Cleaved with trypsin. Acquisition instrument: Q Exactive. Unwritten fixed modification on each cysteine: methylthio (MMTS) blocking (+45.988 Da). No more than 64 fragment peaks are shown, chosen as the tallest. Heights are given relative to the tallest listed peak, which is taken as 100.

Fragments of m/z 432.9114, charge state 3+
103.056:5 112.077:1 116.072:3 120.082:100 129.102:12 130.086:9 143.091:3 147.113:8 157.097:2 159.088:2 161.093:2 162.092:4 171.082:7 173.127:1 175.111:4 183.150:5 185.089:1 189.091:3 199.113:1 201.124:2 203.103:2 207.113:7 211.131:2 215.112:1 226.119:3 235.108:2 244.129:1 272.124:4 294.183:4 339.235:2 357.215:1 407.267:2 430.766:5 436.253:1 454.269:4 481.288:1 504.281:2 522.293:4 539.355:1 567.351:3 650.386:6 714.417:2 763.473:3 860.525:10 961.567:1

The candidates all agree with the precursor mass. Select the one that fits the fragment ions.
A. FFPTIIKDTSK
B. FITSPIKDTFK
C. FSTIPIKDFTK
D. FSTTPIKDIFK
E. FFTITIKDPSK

Candidate D, FSTTPIKDIFK. The matched b and y ions number 1 for A, 2 for B, 4 for C, 11 for D and 1 for E.

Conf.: high, 99%
Assigned peaks:
  147.113 y1
  294.183 y2
  407.267 y3
  522.293 y4
  650.386 y5
  763.473 y6
  860.525 y7
  430.766 y7^2
  961.567 y8
  481.288 y8^2
  235.108 b2
  129.102 y1-H2O
  130.086 y1-NH3
  504.281 y4-H2O
  207.113 a2
  203.103 int TT
  244.129 int KD
  357.215 int IKD
  454.269 int PIKD
  567.351 int PIKDI
  714.417 int PIKDIF
  120.082 imm F